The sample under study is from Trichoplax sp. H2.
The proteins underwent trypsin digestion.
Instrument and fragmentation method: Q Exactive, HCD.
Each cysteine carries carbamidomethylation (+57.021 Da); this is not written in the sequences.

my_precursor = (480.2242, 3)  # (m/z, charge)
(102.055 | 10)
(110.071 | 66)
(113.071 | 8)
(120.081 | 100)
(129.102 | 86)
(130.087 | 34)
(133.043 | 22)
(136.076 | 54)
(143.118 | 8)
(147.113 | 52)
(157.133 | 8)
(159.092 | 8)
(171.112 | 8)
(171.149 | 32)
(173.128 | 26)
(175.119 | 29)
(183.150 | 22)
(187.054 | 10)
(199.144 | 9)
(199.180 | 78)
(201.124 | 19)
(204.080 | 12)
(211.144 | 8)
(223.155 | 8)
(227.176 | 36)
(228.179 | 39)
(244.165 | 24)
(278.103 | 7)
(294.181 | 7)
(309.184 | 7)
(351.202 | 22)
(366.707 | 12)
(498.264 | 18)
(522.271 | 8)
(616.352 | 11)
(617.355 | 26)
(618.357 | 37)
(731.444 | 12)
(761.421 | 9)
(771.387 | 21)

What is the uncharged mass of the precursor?
Computed: 1437.651 Da. Method: (m/z − 1.00728) × 3.

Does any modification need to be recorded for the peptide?
No, none to report.

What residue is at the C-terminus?
K = lysine.

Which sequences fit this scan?
CAADHIICFGFK
ID confidence: 0.99
Not ruled out: nothing close

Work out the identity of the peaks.
110.071,imm. H
120.081,imm. F
129.102,y(1)-H2O
130.087,y(1)-NH3
133.043,a(1)
147.113,y(1)
204.080,a(2)
278.103,b(5)(2+)
294.181,y(2)
351.202,y(3)
771.387,y(6)

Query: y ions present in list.
y1, y2, y3 and y6.